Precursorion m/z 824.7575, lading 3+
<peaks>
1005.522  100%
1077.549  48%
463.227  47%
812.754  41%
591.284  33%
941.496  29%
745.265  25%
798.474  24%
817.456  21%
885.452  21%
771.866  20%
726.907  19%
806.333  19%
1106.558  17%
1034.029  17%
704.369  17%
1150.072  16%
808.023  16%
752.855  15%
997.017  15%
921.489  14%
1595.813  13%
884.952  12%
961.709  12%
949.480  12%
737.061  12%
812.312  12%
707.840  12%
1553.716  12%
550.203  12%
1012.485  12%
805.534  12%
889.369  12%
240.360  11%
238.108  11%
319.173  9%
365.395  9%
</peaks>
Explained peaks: 319.173 = y3 | 463.227 = y5 | 591.284 = y6 | 704.369 = y7 | 817.456 = y8 | 707.840 = b12^2 | 884.952 = b15^2 | 941.496 = b16^2 | 1005.522 = b17^2 | 1034.029 = b18^2 | 1077.549 = b19^2 | 997.017 = b17-17^2 | 885.452 = b15^2 M+1
Rank 1: QEHGLDMIVIDYLQLIQGSGSR
Reliability: probable
Runners-up: none found
Modifications: none; Elemental formula: C107H174N30O35S; Order taken from the database: Q1-Y12, L13-Q14, G20-R22

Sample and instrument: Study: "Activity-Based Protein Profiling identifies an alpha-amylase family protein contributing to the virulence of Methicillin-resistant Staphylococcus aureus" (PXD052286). The sample was sourced from Staphylococcus aureus. The sample: strain: USA300 JE2; material: cells; medium: tryptic soy agar with 100 mM MgCl2; time: 24 h growth; extract: streptavidin enrichment of probe-labelled proteins. Protein digestion was performed with trypsin. Instrument and fragmentation method: LTQ Orbitrap, CID.